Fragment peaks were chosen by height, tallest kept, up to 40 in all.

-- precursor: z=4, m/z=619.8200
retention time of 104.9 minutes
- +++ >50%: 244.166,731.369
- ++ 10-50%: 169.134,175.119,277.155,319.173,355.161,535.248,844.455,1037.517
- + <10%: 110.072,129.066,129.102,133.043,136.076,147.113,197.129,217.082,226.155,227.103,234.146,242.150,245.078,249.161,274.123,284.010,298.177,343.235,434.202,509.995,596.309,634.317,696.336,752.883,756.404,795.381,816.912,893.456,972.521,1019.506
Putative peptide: ARVVNTDHGSPEQLQIPVTDSGR, almost certain
Modified residues: none
Theoretical neutral mass: 2475.2466 Da
Precursor mass error: +1.7 ppm
Matched intensity: 63%
Cleavages seen: 12 of 22
Protein match: Splicing regulator SDE2 (SDE2, Q6IQ49)
Location: 269-291
Protein's organism: Homo sapiens
Explained peaks:
m/z 110.072: H immonium
m/z 169.134: PV-CO internal
m/z 175.119: y1
m/z 197.129: PV internal
m/z 217.082: TD internal
m/z 227.103: PE internal
m/z 242.150: QL internal
m/z 298.177: PVT internal
m/z 319.173: y3
m/z 355.161: PEQ internal
m/z 434.202: y4
m/z 535.248: y5
m/z 596.309: PEQLQ internal
m/z 634.317: y6
m/z 696.336: b13++
m/z 731.369: y7
m/z 752.883: b14++
m/z 756.404: b7
m/z 816.912: b15++
m/z 844.455: y8
m/z 893.456: b8
m/z 972.521: y9
m/z 1019.506: b10-H2O
m/z 1037.517: b10

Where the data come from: This sample is of Homo sapiens origin. Experimental condition: strain: HEK293T; material: cells; method: Q Exactive, data-dependent MS/MS. The digest was prepared with trypsin. Fragmentation type: HCD.